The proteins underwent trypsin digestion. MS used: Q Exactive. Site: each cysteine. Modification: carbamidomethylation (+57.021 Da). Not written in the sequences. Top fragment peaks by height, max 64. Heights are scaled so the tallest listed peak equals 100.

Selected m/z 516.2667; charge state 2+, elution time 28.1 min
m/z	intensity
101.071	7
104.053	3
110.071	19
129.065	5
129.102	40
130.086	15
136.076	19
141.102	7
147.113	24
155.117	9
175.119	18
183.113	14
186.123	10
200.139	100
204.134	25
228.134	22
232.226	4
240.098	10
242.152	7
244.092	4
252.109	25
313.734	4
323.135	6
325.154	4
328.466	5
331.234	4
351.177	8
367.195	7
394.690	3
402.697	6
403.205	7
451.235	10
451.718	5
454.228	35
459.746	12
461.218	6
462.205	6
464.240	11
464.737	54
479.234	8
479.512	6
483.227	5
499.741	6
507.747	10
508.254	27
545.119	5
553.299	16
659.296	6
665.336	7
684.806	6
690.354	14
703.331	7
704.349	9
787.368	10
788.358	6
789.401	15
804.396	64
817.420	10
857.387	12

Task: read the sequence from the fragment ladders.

Precursor at m/z 516.2667 and 2+, hence neutral mass 1030.519 Da.

y series from the C-terminal end, starting value H2O + H+ (19.018):
y1 147.113: +128.095 = K
y2 204.134: +57.021 = G
y3 367.195: +163.061 = Y
y4 454.228: +87.033 = S
y5 553.299: +99.071 = V
y6 690.354: +137.055 = H
y7 804.396: +114.042 = N
Interval from the last y ion to the full peptide (MH+): 227.13 = a gap that may be A + R, or L/I + N, or Q + V (this step gives no order)

Beginning at a proton (1.007), read the b ions from the N-terminus:
b2 228.134: +227.127 = a gap that may be A + R, or L/I + N, or Q + V (this step gives no order)
b4 479.234: +251.100 = a gap that may be H + N (this step gives no order)
b6 665.336: +186.102 = a gap that may be S + V (this step gives no order)
The last b ion falls 348.18 short of MH+ minus water, which corresponds to a gap, left open

Sequence with mass gaps: <gap 227.127>NHVSYGK.

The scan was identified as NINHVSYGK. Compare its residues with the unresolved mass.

227.127: NI, 227.127 by calculation
Peptide mass: 1030.520 Da (calculated).

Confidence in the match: 99%
Fragment assignments: 147.113: y1, 204.134: y2, 367.195: y3, 454.228: y4, 553.299: y5, 690.354: y6, 804.396: y7, 402.697: y7(2+), 228.134: b2, 479.234: b4, 665.336: b6, 129.102: y1-H2O, 130.086: y1-NH3, 186.123: y2-H2O, 787.368: y7-NH3, 325.154: b3-NH3, 461.218: b4-H2O, 462.205: b4-NH3, 200.139: a2, 507.747: p-NH3(2+), 252.109: internal NH, 351.177: internal NHV, 110.071: Imm-H, 136.076: Imm-Y